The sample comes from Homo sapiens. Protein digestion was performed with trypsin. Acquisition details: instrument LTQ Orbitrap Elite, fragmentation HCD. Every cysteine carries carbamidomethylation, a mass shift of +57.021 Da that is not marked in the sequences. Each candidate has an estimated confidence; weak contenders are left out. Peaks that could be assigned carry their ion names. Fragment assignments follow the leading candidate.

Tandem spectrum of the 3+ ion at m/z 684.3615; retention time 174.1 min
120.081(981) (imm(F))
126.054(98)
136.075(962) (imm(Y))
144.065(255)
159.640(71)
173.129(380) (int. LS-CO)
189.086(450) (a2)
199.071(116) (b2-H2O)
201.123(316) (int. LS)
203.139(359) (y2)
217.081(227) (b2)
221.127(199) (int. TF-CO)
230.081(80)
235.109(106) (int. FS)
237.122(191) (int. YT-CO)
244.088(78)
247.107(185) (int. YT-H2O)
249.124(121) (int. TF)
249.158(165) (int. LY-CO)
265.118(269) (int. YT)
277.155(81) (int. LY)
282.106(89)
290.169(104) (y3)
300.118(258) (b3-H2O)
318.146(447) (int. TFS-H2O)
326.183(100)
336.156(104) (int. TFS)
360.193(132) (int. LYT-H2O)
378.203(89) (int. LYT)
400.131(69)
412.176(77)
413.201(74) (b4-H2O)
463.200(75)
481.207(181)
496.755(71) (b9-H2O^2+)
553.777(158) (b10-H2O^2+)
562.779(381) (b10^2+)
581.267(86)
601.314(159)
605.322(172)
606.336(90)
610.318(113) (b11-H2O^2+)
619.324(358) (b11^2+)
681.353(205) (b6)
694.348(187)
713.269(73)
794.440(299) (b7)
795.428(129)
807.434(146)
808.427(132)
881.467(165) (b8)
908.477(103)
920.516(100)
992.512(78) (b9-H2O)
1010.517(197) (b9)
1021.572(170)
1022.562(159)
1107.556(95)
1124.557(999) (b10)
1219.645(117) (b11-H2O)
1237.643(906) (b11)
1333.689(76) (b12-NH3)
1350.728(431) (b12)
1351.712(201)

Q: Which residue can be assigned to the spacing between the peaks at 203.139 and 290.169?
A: The spacing comes out at 87.030. That corresponds to serine (S), residue mass 87.032.

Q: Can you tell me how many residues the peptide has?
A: 18 residues.

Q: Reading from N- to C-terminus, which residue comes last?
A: A, that is, alanine.

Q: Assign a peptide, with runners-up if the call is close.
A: DTTILHLSENLLYTFSLA, almost certain